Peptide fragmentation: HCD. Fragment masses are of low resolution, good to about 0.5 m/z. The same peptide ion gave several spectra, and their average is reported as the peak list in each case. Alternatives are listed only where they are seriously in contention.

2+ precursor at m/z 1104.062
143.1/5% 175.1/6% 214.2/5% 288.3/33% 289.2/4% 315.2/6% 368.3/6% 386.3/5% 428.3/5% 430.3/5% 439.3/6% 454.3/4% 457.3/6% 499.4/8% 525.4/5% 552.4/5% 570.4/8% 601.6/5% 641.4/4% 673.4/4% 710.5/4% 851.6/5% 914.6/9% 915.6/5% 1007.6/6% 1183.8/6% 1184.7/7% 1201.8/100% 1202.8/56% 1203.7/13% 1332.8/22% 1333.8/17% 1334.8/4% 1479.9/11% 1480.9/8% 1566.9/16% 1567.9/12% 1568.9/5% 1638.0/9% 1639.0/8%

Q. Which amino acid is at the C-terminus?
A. The residue is arginine (R).

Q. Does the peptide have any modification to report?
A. No, none.

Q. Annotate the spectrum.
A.
y1 +R: 175.1
y2 +L: 288.3
y7: 851.6
y9 +GV: 1007.6
y11 +PP: 1201.8
y11++: 601.6
y12 +M: 1332.8
y13 +F: 1479.9
y14 +S: 1566.9
y15 +A: 1638.0
b2 +AA: 143.1
b3 +A: 214.2
b7: 570.4
b8 +A: 641.4
y3-NH3: 386.3
y11-H2O: 1183.8
y11-NH3: 1184.7
b6-H2O: 439.3
b7-H2O: 552.4
b9-H2O: 710.5
y11 isotope: 1202.8
y12 isotope: 1333.8
y13 isotope: 1480.9
y14 isotope: 1567.9
y15 isotope: 1639.0

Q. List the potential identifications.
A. AAAAGDLASFMPPGVYTLADLR (99%)